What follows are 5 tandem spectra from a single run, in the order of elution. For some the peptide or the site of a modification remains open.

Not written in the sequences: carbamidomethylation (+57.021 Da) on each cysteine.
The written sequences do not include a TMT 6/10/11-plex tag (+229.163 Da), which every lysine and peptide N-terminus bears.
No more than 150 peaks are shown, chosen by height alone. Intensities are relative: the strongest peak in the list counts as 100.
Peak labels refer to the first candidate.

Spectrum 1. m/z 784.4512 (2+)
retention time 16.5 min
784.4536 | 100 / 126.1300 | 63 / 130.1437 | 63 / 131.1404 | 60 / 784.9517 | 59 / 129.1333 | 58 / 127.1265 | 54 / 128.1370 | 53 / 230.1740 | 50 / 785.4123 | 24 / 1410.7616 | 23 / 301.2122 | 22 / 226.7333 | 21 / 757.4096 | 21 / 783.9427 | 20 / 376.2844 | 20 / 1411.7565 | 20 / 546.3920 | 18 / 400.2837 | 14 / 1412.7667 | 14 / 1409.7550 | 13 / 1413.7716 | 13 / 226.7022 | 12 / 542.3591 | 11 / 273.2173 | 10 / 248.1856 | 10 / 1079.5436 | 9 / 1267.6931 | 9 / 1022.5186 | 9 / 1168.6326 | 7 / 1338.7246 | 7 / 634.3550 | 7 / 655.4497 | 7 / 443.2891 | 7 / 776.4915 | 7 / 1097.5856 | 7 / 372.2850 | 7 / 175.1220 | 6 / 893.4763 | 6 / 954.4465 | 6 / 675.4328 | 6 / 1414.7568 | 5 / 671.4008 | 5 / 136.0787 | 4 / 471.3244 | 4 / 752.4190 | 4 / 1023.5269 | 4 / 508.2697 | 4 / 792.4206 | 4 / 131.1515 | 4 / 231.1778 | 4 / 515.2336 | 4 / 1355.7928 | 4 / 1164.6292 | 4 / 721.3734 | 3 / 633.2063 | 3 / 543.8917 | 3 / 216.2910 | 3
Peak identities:
* 126.13 = reporter
* 127.13 = reporter
* 128.14 = reporter
* 129.13 = reporter
* 130.14 = reporter
* 131.14 = reporter
* 131.15 = reporter
* 230.17 = tag ion
* 231.18 = tag ion 13C
* 273.22 = a1
* 301.21 = b1
* 372.29 = a2
* 376.28 = y1
* 400.28 = b2
* 471.32 = b3
* 546.39 = y3
* 634.36 = b4
* 675.43 = y4
* 721.37 = b5
* 776.49 = y5
* 784.45 = p²⁺
* 784.95 = p²⁺ 13C
* 792.42 = b6
* 893.48 = b7
* 1022.52 = b8
* 1023.53 = b8 13C
* 1079.54 = b9
* 1097.59 = y8
* 1168.63 = y9
* 1267.69 = y10
Peptide: AVAM(+31.99)SATEGLK
Match probability: 0.90
PTMs: dioxidation on M4; Order taken from the database: none

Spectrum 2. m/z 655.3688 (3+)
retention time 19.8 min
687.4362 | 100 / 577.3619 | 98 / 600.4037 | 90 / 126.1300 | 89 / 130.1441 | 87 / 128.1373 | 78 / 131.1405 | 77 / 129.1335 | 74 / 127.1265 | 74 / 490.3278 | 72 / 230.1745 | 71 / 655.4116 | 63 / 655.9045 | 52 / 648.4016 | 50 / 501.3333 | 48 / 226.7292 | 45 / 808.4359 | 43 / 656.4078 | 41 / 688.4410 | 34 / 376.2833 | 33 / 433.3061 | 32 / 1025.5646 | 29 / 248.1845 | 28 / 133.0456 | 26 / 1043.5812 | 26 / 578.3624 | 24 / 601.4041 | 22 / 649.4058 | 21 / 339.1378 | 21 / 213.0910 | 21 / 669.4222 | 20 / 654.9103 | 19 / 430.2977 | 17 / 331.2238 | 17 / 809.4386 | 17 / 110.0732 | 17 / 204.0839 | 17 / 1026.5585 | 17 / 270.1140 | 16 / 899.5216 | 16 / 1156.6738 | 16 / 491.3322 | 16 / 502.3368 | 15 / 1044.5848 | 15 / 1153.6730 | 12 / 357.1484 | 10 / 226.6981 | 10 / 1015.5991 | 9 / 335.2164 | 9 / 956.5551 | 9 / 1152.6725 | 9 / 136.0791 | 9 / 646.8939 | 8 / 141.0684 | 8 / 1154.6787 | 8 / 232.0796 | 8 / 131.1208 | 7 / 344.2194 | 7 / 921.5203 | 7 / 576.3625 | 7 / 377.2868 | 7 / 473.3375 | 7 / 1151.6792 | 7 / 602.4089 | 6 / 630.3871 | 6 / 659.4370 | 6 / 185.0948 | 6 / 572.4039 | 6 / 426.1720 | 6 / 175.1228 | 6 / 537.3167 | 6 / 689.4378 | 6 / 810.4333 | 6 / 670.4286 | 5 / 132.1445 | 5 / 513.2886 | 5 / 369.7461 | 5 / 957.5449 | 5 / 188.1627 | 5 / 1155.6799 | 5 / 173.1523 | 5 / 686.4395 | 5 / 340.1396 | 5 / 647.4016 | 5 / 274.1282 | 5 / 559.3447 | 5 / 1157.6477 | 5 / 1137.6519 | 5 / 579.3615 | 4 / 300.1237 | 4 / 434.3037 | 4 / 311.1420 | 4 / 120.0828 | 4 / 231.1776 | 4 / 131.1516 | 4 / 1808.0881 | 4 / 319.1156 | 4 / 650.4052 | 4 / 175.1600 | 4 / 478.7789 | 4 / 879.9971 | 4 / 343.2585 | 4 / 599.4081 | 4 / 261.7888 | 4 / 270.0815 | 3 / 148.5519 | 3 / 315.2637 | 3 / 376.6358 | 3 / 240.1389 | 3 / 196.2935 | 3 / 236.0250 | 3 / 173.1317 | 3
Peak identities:
* 126.13 = reporter
* 127.13 = reporter
* 128.14 = reporter
* 129.13 = reporter
* 130.14 = reporter
* 131.14 = reporter
* 131.15 = reporter
* 132.14 = reporter 13C
* 133.05 = imm. C(cam)
* 185.09 = internal SP
* 204.08 = internal CA-CO
* 213.09 = internal PD
* 230.17 = tag ion
* 231.18 = tag ion 13C
* 232.08 = internal CA
* 270.11 = internal PDG
* 274.13 = internal LC
* 300.12 = internal SPD
* 319.12 = internal CAS
* 331.22 = b1
* 357.15 = internal SPDG
* 376.28 = y1
* 377.29 = y1 13C
* 430.30 = b2
* 433.31 = y2
* 434.30 = y2 13C
* 473.34 = a3
* 490.33 = y3
* 491.33 = y3 13C
* 501.33 = b3
* 502.34 = b3 13C
* 559.34 = y4-H2O
* 572.40 = a4
* 577.36 = y4
* 578.36 = y4 13C
* 579.36 = y4 13C2
* 600.40 = b4
* 601.40 = b4 13C
* 602.41 = b4 13C2
* 630.39 = y5-H2O
* 648.40 = y5
* 649.41 = y5 13C
* 650.41 = y5 13C2
* 659.44 = a5
* 669.42 = b5-H2O
* 670.43 = b5-H2O 13C
* 687.44 = b5
* 688.44 = b5 13C
* 689.44 = b5 13C2
* 808.44 = y6
* 809.44 = y6 13C
* 810.43 = y6 13C2
* 899.52 = b7
* 921.52 = y7
* 1025.56 = b9-H2O
* 1026.56 = b9-H2O 13C
* 1043.58 = b9
* 1044.58 = b9 13C
* 1156.67 = b10
Peptide: TVAVSPDGSLCASGGK
Match probability: 0.99
PTMs: only the fixed ones; Order taken from the database: P6-D7, G8-S9

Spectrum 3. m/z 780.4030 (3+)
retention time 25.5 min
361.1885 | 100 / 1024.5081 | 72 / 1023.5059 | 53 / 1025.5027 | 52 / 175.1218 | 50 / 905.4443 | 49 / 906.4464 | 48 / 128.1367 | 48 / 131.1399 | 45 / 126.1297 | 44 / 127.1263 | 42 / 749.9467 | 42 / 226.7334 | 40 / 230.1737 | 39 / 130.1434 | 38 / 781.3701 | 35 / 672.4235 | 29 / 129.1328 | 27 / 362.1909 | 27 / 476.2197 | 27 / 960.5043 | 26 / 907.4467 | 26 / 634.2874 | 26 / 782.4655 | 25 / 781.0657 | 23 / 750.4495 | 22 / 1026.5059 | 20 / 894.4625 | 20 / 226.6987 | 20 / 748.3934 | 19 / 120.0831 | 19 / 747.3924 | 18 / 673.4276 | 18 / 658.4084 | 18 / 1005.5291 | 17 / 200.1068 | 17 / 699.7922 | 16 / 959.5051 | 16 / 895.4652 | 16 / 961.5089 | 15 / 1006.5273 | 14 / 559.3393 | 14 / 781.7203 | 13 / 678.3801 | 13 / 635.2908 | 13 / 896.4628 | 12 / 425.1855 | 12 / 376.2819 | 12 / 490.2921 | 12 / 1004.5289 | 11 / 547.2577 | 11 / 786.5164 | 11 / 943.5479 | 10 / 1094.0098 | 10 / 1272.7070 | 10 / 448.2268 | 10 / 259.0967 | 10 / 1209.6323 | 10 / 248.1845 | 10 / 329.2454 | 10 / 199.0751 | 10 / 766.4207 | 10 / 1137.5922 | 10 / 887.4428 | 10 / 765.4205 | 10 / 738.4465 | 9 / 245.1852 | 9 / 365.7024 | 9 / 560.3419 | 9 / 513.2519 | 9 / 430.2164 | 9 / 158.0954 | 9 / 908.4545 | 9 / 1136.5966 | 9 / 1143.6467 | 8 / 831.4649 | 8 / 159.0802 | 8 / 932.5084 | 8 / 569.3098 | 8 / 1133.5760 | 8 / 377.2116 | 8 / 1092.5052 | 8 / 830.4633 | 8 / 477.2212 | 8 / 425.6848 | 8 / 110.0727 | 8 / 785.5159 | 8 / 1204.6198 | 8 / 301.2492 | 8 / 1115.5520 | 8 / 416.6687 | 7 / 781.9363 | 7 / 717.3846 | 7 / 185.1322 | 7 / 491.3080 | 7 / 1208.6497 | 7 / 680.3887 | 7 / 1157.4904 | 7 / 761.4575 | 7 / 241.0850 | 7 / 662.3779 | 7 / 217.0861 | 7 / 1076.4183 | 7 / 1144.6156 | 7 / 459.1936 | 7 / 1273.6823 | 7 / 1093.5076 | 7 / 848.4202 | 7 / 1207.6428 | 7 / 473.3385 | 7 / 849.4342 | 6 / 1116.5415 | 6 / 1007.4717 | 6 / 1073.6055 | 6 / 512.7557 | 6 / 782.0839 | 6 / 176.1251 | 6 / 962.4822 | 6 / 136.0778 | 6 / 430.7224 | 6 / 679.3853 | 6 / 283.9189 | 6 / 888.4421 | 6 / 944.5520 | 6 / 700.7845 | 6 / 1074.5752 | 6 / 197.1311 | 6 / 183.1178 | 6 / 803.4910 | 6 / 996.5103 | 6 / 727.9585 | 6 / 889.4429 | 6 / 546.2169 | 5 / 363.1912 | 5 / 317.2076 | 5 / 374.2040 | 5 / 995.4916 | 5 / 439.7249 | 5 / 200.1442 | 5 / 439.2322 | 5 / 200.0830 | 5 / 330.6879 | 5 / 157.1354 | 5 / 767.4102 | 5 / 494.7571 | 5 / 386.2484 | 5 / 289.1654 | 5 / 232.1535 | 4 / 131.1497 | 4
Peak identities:
* 126.13 = reporter
* 127.13 = reporter
* 128.14 = reporter
* 129.13 = reporter
* 130.14 = reporter
* 131.14 = reporter
* 131.15 = reporter
* 158.10 = y1-NH3
* 175.12 = y1
* 176.13 = y1 13C
* 230.17 = tag ion
* 361.19 = y3
* 362.19 = y3 13C
* 363.19 = y3 13C2
* 377.21 = b1
* 459.19 = y4-NH3
* 476.22 = y4
* 477.22 = y4 13C
* 490.29 = b2
* 547.26 = y5
* 634.29 = y6
* 635.29 = y6 13C
* 678.38 = b4
* 679.39 = b4 13C
* 747.39 = y7
* 765.42 = b5
* 830.46 = b6-CH4SO
* 831.46 = b6-CH4SO 13C
* 848.42 = y8
* 849.43 = y8 13C
* 887.44 = y9-H2O
* 888.44 = y9-H2O 13C
* 889.44 = y9-H2O 13C2
* 894.46 = b6
* 895.47 = b6 13C
* 896.46 = b6 13C2
* 905.44 = y9
* 906.45 = y9 13C
* 907.45 = y9 13C2
* 908.45 = y9 13C3
* 959.51 = b7-CH4SO
* 1004.53 = y10
* 1023.51 = b7
* 1115.55 = y11-NH3
* 1116.54 = y11-NH3 13C
* 1136.60 = b8
* 1137.59 = b8 13C
* 1143.65 = b9-CH4SO
* 1207.64 = b9
* 1208.65 = b9 13C
Peptide: M(+15.99)ISTSEEIAQVGTISAN(+0.98)GER
Match probability: 0.99
PTMs: oxidation on M1 and deamidation on N17; Order taken from the database: S3-T4, G18-E19

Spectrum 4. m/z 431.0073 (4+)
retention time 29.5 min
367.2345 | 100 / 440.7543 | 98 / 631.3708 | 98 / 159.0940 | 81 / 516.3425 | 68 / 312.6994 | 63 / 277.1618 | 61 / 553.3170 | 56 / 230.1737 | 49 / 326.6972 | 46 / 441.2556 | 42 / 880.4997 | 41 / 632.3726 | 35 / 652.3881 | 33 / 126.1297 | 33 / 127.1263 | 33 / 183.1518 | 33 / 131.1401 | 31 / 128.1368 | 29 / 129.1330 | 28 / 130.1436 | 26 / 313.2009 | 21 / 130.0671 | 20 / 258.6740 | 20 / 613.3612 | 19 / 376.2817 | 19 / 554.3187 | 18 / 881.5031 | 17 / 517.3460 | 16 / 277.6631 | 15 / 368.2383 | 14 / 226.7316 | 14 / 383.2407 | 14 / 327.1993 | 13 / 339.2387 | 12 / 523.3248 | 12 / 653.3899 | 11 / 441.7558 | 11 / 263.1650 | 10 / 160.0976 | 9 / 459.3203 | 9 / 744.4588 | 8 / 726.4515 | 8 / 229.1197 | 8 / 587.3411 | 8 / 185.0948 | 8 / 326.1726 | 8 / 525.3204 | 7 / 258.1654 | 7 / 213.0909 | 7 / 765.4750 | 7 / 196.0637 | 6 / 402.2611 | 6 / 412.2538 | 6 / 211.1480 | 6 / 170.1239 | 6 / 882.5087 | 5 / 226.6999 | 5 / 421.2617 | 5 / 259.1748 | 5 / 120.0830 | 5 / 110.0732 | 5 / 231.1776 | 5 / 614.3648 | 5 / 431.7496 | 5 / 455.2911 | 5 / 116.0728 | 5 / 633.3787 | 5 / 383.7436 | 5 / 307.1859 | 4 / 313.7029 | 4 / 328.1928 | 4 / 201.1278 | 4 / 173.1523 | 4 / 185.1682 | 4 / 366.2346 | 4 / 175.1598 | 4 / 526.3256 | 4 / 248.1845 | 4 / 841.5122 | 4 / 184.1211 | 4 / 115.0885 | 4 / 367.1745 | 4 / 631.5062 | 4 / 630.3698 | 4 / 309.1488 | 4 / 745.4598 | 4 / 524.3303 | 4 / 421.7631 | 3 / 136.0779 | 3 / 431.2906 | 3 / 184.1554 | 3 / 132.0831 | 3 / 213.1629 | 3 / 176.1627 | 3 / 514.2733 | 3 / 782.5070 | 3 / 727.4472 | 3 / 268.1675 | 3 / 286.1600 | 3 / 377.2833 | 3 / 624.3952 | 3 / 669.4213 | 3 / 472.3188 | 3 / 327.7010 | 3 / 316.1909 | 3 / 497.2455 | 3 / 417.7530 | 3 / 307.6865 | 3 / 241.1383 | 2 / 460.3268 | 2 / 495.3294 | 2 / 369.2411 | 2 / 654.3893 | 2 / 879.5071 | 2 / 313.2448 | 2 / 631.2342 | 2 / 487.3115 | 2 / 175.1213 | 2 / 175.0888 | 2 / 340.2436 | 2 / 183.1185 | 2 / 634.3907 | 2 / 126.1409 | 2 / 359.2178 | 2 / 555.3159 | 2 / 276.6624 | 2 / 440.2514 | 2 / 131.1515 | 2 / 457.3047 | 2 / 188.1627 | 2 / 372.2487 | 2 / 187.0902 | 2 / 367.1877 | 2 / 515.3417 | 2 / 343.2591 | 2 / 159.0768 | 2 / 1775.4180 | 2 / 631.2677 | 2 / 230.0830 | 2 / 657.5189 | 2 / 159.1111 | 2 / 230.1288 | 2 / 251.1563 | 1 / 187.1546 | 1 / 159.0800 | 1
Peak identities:
* 110.07 = imm. H
* 126.13 = reporter
* 127.13 = reporter
* 128.14 = reporter
* 129.13 = reporter
* 130.14 = reporter
* 131.14 = reporter
* 131.15 = reporter
* 159.09 = imm. W
* 160.10 = imm. W 13C
* 183.15 = internal PI-CO
* 184.12 = b1²⁺
* 184.16 = internal PI-CO 13C
* 185.09 = internal DP-CO
* 185.17 = internal VL-CO
* 201.13 = internal LD-CO
* 211.15 = internal PI
* 213.09 = internal DP
* 213.16 = internal VL
* 229.12 = internal LD
* 230.17 = tag ion
* 231.18 = tag ion 13C
* 258.17 = internal WV-CO
* 258.67 = y3²⁺
* 259.17 = y3²⁺ 13C
* 277.16 = b2²⁺
* 277.66 = b2²⁺ 13C
* 286.16 = internal WV
* 307.19 = y4-H2O²⁺
* 307.69 = y4-H2O²⁺ 13C
* 316.19 = y4²⁺
* 326.17 = internal LDP
* 326.70 = b3²⁺
* 327.20 = b3²⁺ 13C
* 327.70 = b3²⁺ 13C2
* 328.19 = internal VLD
* 339.24 = a1
* 340.24 = a1 13C
* 367.23 = b1
* 368.24 = b1 13C
* 369.24 = b1 13C2
* 376.28 = y1
* 377.28 = y1 13C
* 383.24 = b4²⁺
* 383.74 = b4²⁺ 13C
* 412.25 = y6-H2O²⁺
* 421.26 = y6²⁺
* 421.76 = y6²⁺ 13C
* 440.75 = b5²⁺
* 441.26 = b5²⁺ 13C
* 441.76 = b5²⁺ 13C2
* 459.32 = y2
* 460.33 = y2 13C
* 514.27 = internal WVLD
* 516.34 = y3
* 517.35 = y3 13C
* 525.32 = a2
* 526.33 = a2 13C
* 553.32 = b2
* 554.32 = b2 13C
* 555.32 = b2 13C2
* 613.36 = y4-H2O
* 614.36 = y4-H2O 13C
* 624.40 = a3
* 631.37 = y4
* 632.37 = y4 13C
* 633.38 = y4 13C2
* 634.39 = y4 13C3
* 652.39 = b3
* 653.39 = b3 13C
* 654.39 = b3 13C2
* 726.45 = y5-H2O
* 727.45 = y5-H2O 13C
* 744.46 = y5
* 745.46 = y5 13C
* 765.48 = b4
* 841.51 = y6
* 880.50 = b5
* 881.50 = b5 13C
* 882.51 = b5 13C2
Peptide: HWVLDPIDGT(-18.01)K
Match probability: 0.90
PTMs: dehydration on T10; Order taken from the database: none

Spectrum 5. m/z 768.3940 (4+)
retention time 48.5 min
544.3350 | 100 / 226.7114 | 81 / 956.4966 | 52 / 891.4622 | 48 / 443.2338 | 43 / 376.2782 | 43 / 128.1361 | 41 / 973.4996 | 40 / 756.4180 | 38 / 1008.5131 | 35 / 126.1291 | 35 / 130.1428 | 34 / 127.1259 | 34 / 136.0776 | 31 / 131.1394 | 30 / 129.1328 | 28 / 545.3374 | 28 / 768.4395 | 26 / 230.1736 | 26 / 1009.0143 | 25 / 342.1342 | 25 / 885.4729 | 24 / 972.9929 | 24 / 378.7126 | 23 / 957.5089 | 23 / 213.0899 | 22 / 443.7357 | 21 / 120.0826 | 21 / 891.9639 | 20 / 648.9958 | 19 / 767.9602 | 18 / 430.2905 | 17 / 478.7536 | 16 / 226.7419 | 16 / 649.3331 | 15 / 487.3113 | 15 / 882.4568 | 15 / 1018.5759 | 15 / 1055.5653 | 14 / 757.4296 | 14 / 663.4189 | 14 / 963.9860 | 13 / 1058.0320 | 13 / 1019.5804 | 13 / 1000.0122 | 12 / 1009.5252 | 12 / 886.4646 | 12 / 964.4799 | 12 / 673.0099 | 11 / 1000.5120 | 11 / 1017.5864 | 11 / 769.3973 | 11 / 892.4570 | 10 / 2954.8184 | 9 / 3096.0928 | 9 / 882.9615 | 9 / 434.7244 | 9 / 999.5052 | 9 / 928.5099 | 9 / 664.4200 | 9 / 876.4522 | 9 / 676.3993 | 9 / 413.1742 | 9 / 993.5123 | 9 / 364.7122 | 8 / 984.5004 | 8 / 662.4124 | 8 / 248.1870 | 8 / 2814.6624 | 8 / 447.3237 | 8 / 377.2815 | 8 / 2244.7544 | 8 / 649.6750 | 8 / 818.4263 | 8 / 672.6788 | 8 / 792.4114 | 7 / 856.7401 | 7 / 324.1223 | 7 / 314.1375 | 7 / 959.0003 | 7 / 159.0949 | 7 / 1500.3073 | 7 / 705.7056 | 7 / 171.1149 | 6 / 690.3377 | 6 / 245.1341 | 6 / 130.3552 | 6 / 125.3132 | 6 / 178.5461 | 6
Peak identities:
* 126.13 = reporter
* 127.13 = reporter
* 128.14 = reporter
* 129.13 = reporter
* 130.14 = reporter
* 131.14 = reporter
* 136.08 = imm. Y
* 171.11 = internal AV
* 213.09 = internal PD
* 230.17 = tag ion
* 324.12 = internal PDE-H2O
* 342.13 = internal PDE
* 376.28 = y1
* 377.28 = y1 13C
* 413.17 = internal PDEA
* 430.29 = b2
* 487.31 = y2-H2O
* 544.34 = b3
* 545.34 = b3 13C
* 676.40 = y4
* 756.42 = b5
* 757.43 = b5 13C
* 818.43 = y14-H2O²⁺
* 882.46 = y16-H2O²⁺
* 882.96 = y16-H2O²⁺ 13C
* 885.47 = b6
* 886.46 = b6 13C
* 891.46 = y16²⁺
* 891.96 = y16²⁺ 13C
* 892.46 = y16²⁺ 13C2
* 928.51 = a7
* 956.50 = b7
* 957.51 = b7 13C
* 963.99 = y17-H2O²⁺
* 964.48 = y17-H2O²⁺ 13C
* 972.99 = y17²⁺
* 973.50 = y17²⁺ 13C
* 999.51 = y18-H2O²⁺
* 1000.01 = y18-H2O²⁺ 13C
* 1000.51 = y18-H2O²⁺ 13C2
* 1008.51 = y18²⁺
* 1009.01 = y18²⁺ 13C
* 1009.53 = y18²⁺ 13C2
* 1055.57 = b8
* 1058.03 = y19²⁺
Peptide: SINPDEAVAYGAAVQAAILSGEGNEK with a calcium ion in place of two protons (+37.947 Da); the site is not settled
Match probability: 0.40

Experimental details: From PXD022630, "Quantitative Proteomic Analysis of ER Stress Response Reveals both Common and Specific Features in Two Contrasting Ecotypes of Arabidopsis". Material from Arabidopsis thaliana was analysed. Recorded for this sample: material: whole seedlings. The sample was digested using trypsin. The mass spectrometer used was Q Exactive, with HCD as the fragmentation method.